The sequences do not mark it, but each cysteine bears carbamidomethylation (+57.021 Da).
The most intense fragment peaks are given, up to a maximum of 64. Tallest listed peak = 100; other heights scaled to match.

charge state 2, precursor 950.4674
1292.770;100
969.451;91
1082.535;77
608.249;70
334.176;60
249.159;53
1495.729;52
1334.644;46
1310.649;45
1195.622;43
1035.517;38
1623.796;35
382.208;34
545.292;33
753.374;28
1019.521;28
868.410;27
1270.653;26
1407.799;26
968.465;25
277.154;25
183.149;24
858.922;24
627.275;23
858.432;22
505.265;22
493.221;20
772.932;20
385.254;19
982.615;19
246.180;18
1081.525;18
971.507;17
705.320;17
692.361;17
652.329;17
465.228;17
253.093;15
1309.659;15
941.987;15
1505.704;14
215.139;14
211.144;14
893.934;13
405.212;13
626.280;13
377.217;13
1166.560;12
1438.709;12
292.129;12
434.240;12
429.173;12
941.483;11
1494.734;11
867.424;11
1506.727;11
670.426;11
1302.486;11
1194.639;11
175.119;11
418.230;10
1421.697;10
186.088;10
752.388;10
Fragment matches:
y2	246.180
y4	418.230
y5	505.265
y6	652.329
y7	753.374
y8	868.410
y9	969.451
y10	1082.535
y11	1195.622
y12	1310.649
y13	1438.709
y14	1495.729
y16	1623.796
y17(2+)	893.934
b2	277.154
b3	334.176
b4	405.212
b7	705.320
a2	249.159
a4	377.217
internal GQ	186.088
internal LT	215.139
internal YGA	292.129
Suggested sequence: LYGAGQDLLTDTFSGN[Deamidated]VK (98%)
Chemical formula: C84H130N20O30
Precursor error: -3.1 ppm
Intensity explained: 44%
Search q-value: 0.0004
Neutral mass: 1898.920 Da
Residues whose order the peaks leave open: G15-N16, V17-K18

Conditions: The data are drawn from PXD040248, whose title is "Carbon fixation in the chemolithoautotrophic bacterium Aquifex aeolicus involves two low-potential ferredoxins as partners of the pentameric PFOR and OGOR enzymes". organism=Aquifex aeolicus. Cells lysed, total soluble and membrane proteins solubilised in 5% SDS, trypsin digested on S-Trap micro columns; nano-LC C18 (EASY-spray) on Q Exactive Plus, top-10 data-dependent acquisition, Proteome Discoverer/Sequest search. Experimental condition: strain: VF5; material: cells; medium: SME mineral medium with thiosulfate under H2/CO2; time: late exponential phase; extract: total protein extract (5% SDS), S-Trap digestion. Protease used: trypsin. Precursors were fragmented using HCD.